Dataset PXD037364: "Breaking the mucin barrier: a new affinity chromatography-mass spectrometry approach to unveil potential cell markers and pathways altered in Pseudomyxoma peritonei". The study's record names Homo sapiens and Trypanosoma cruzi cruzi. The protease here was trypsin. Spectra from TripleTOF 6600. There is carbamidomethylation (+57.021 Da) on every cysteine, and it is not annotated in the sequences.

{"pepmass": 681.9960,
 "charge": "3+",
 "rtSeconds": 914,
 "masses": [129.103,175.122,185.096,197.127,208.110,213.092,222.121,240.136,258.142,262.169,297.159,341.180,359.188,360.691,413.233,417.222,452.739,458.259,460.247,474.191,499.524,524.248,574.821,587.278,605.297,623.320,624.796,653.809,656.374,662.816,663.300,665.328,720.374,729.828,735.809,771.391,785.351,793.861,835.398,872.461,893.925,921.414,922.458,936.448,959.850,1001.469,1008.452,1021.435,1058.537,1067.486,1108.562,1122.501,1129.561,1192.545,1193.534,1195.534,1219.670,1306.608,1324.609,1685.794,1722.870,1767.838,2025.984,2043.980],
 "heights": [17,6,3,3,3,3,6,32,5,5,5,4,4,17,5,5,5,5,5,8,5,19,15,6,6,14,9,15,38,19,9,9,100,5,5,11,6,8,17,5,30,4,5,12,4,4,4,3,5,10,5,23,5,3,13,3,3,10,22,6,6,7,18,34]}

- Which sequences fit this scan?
  EKTVQQHAGETDPVTTM[Oxidation]R
Conf.: 99%

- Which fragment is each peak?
  175.122 -> y1, 524.248 -> y4, 623.320 -> y5, 720.374 -> y6, 360.691 -> y6++, 835.398 -> y7, 936.448 -> y8, 1122.501 -> y10, 1193.534 -> y11, 729.828 -> y13++, 793.861 -> y14++, 1685.794 -> y15, 893.925 -> y16++, 258.142 -> b2, 359.188 -> b3, 458.259 -> b4, 922.458 -> b8, 605.297 -> b11++, 1324.609 -> b12, 662.816 -> b12++, 656.374 -> y6-CH4SO, 785.351 -> y14-NH3++, 240.136 -> b2-H2O, 341.180 -> b3-H2O, 417.222 -> b7-H2O++, 452.739 -> b8-H2O++, 1192.545 -> b11-NH3, 1306.608 -> b12-H2O, 653.809 -> b12-H2O++, 2043.980 -> parent, 197.127 -> PV internal

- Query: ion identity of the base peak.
  m/z 720.374: y6, the last 6 residues (PVTTMR), charge 1+.